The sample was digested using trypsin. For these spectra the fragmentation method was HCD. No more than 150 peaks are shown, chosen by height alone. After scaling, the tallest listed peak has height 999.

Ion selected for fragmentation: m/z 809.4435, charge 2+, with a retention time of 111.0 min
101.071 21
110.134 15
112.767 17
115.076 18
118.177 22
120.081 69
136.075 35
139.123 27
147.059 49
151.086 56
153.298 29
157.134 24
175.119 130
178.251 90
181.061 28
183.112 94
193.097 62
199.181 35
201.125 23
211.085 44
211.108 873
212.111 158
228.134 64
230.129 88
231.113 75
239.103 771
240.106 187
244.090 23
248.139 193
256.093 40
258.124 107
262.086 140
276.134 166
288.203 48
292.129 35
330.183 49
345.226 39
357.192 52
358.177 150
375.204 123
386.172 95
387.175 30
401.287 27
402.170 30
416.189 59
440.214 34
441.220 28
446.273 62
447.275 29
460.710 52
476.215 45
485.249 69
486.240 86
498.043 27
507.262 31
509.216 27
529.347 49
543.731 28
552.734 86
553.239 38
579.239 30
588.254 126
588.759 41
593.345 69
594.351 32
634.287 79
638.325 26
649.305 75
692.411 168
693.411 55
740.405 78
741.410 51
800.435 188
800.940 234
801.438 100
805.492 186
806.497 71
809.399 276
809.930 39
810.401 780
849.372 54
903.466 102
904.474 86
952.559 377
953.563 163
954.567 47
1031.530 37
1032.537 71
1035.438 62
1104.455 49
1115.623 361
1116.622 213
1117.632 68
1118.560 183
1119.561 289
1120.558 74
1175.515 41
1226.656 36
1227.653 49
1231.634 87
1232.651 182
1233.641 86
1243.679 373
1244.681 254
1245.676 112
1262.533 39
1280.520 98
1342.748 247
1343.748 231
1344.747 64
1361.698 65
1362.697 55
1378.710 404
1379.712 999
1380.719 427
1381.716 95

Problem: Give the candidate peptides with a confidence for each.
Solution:
  QFVQYFLYQILR [99%]

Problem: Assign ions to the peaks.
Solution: y7 (952.559), y9 (1243.679), y8 (1115.623), y9 isotope (1244.681), y10 (1342.748), parent-H2O++ isotope (800.940), y10 isotope (1343.748), y8 isotope (1116.622), a2 (248.139), parent-H2O++ (800.435), y6 (805.492), y5 (692.411), b2 (276.134), y7 isotope (953.563), b3-NH3 (358.177), y1 (175.119), b3 (375.204), y9 2nd isotope (1245.676), b2-H2O (258.124), parent-H2O++ 2nd isotope (801.438), y6 isotope (806.497), F immonium (120.081), b4-H2O (485.249), y8 2nd isotope (1117.632), y10 2nd isotope (1344.747), y5 isotope (693.411), b3-H2O (357.192), y4 (529.347), y9-NH3 isotope (1227.653), y2 (288.203), y7 2nd isotope (954.567), y9-NH3 (1226.656), Y immonium (136.075), y3 (401.287), a1 (101.071)

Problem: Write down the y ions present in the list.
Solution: y1, y2, y3, y4, y5, y6, y7, y8, y9 and y10.

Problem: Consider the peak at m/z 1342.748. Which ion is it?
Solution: The ion y10 accounts for m/z 1342.748: the last 10 residues (VQYFLYQILR), charge 1+.

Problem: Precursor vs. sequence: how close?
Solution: Since the calculated m/z is 809.4430, the error works out to +0.6 ppm.

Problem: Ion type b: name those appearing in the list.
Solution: b2 and b3.